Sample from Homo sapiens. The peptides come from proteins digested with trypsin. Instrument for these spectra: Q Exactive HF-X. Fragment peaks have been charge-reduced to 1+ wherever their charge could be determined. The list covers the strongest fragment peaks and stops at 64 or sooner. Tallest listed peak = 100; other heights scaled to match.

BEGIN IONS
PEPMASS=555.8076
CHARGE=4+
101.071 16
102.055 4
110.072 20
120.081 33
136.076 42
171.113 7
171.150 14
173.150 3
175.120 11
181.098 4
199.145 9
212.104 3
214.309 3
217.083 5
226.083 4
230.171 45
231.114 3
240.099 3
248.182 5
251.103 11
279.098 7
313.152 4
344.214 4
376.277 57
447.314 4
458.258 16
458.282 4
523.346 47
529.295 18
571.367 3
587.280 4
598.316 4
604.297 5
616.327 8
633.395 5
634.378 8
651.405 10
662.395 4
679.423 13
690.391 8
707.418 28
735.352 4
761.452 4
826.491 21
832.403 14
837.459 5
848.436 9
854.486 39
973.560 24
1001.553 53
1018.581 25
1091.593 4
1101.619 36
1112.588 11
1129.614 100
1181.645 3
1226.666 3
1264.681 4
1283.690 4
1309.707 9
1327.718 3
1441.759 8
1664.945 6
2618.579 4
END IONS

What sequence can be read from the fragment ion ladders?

A precursor at m/z 555.8076 with charge 4+ means a neutral mass of 2219.201 Da.

y series (read from the C-terminus; start 19.018, water plus a proton):
y1 376.277: +357.259 = K(+229.16)
y2 523.346: +147.069 = F
y3 651.405: +128.059 = Q
Between the last y ion and the whole peptide (MH+): 1568.80 = an unassigned stretch

b ions in order from the N-terminus, measured from a proton (1.007):
b(n) 707.418: +706.411 = an unassigned stretch
b(n) 854.486: +147.068 = F
b(n) 1001.553: +147.067 = F
b(n) 1129.614: +128.061 = Q
b(n) 1226.666: +97.052 = P
b(n) 1327.718: +101.052 = T
b(n) 1441.759: +114.041 = N

b 1441.759 plus y 651.405 differs from the neutral mass plus two protons by 128.05 = Q

What the steps support is <706.411>FFQPTNQQFK(+229.16); they leave the rest open.

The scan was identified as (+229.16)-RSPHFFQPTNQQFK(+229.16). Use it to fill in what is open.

706.411: (+229.16)-RSPH, 706.408 by calculation
Its calculated mass is 2219.201 Da, and the precursor gives 2219.201.

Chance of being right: 99%
Peak labels:
y1: 376.277
y2: 523.346
y3: 651.405
b4: 707.418
b5: 854.486
b6: 1001.553
b7: 1129.614
b8: 1226.666
b9: 1327.718
b10: 1441.759
y3-H2O: 633.395
y3-NH3: 634.378
y4-H2O: 761.452
b4-NH3: 690.391
b5-NH3: 837.459
b7-NH3: 1112.588
b9-H2O: 1309.707
a4: 679.423
a5: 826.491
a6: 973.560
a7: 1101.619
internal PTN: 313.152
imm Q: 101.071
imm H: 110.072
imm F: 120.081
tag ion: 230.171